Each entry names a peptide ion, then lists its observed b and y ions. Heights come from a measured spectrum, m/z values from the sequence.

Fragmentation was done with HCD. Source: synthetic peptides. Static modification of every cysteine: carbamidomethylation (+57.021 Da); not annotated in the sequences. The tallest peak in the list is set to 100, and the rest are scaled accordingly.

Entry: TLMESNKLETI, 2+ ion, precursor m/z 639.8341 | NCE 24
132.102 16 y1
215.139 80 b2
233.150 68 y2
346.180 12 b3
362.192 5 y3
475.222 11 b4
523.763 22 b9²⁺
532.768 32 y9²⁺
562.254 3 b5
574.287 28 b10²⁺
589.310 2 y10²⁺
603.371 4 y5
676.297 3 b6
717.414 10 y6
804.446 39 y7
917.476 17 b8
933.489 52 y8
1046.519 87 b9
1064.529 100 y9
1147.566 22 b10
1177.613 2 y10

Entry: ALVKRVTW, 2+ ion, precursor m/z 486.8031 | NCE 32
185.128 39 b2
205.097 14 y1
284.197 2 b3
284.700 1 b5²⁺
306.145 10 y2
345.208 5 y5²⁺
384.758 5 b7²⁺
394.742 40 y6²⁺
451.285 26 y7²⁺
561.314 21 y4
568.393 6 b5
667.461 4 b6
689.409 74 y5
768.509 7 b7
788.478 100 y6
901.562 5 y7

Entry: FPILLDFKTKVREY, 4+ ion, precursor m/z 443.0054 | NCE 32
182.081 6 y1
245.128 18 b2
347.698 3 y5²⁺
357.538 100 y8³⁺
358.213 37 b3
395.880 3 y9³⁺
398.222 19 y6²⁺
433.575 2 y10³⁺
462.269 40 y7²⁺
467.225 17 y3
471.297 18 b4
486.966 12 b12³⁺
508.964 3 y12³⁺
535.803 65 y8²⁺
541.315 32 y13³⁺
566.293 23 y4
593.317 59 y9²⁺
649.859 71 y10²⁺
694.388 16 y5
699.408 7 b6
706.401 95 y11²⁺
729.945 1 b12²⁺
762.943 23 y12²⁺
795.436 44 y6
923.531 8 y7
1070.599 3 y8
1185.626 4 y9

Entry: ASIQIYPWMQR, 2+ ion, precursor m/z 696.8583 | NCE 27
159.076 2 b2
175.119 8 y1
272.160 6 b3
359.179 7 y5²⁺
400.219 24 b4
434.218 4 y3
513.303 12 b5
561.282 2 y8²⁺
620.297 5 y4
676.366 2 b6
717.350 94 y5
880.413 100 y6
993.497 59 y7
1121.556 27 y8

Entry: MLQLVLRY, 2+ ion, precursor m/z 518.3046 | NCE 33
182.081 13 y1
245.132 21 b2
338.182 24 y2
373.190 21 b3
451.266 48 y3
486.274 5 b4
550.335 42 y4
585.343 2 b5
663.419 62 y5
791.477 100 y6
854.528 3 b7
904.561 16 y7

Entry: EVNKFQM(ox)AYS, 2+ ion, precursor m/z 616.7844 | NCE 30
106.050 12 y1
229.118 61 b2
269.113 100 y2
340.150 12 y3
343.161 8 b3
447.213 39 b7²⁺
471.256 17 b4
482.731 15 b8²⁺
487.186 9 y4
618.325 15 b5
746.383 26 b6
890.408 11 y7
964.456 77 b8
1004.451 44 y8

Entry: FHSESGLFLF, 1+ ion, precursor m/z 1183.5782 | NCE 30
285.135 100 b2
372.167 32 b3
501.209 23 b4
588.241 15 b5
645.263 35 b6
758.347 82 b7
905.415 78 b8
1018.499 40 b9

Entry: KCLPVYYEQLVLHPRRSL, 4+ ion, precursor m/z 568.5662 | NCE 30
250.138 2 b4²⁺
289.133 2 b2
314.698 1 y5²⁺
375.235 1 y3
381.204 3 b6²⁺
383.228 7 y6²⁺
402.217 19 b3
439.770 14 y7²⁺
462.736 3 b7²⁺
489.304 45 y8²⁺
499.270 11 b4
504.288 7 y12³⁺
527.257 2 b8²⁺
545.846 54 y9²⁺
558.642 4 y13³⁺
598.338 57 b5
609.875 99 y10²⁺
624.016 3 y15³⁺
674.396 100 y11²⁺
755.928 72 y12²⁺
761.401 46 b6
837.460 30 y13²⁺
886.994 2 y14²⁺
924.465 8 b7
935.520 2 y15²⁺
1053.507 2 b8
1181.566 2 b9